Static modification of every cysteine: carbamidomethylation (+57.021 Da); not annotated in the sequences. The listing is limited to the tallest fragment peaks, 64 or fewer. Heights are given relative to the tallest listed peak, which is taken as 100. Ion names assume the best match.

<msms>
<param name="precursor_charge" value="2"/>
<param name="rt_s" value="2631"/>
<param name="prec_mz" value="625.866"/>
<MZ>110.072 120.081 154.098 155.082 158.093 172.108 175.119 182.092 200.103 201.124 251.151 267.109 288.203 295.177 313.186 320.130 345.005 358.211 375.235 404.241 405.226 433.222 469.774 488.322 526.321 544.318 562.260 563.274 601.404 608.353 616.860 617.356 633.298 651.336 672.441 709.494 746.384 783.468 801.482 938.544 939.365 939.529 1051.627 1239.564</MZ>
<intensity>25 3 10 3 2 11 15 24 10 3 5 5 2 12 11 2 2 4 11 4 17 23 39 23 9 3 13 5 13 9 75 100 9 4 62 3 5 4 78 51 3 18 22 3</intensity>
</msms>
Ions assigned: {"175.119": "y1", "288.203": "y2", "375.235": "y3", "488.322": "y4", "601.404": "y5", "672.441": "y6", "801.482": "y7", "938.544": "y8", "469.774": "y8(2+)", "1051.627": "y9", "526.321": "y9(2+)", "200.103": "b2", "313.186": "b3", "158.093": "y1-NH3", "358.211": "y3-NH3", "783.468": "y7-H2O", "182.092": "b2-H2O", "295.177": "b3-H2O", "433.222": "b4-NH3", "562.260": "b5-NH3", "633.298": "b6-NH3", "746.384": "b7-NH3", "172.108": "a2", "616.860": "prec-H2O(2+)", "617.356": "prec-NH3(2+)", "201.124": "int. LS", "251.151": "int. LH", "267.109": "int. HE", "110.072": "Imm-H"}
Proposed sequence: QALHEAILSIR, 99%
Formula: C55H95N17O16 | Matched intensity: 88% | Cleavages seen: 9 of 10 | Species: Homo sapiens | Precursor neutral mass: 1249.717 Da | Stretches of unproven order: Q1-A2

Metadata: The sample derives from Homo sapiens. The spectra were recorded with HCD fragmentation.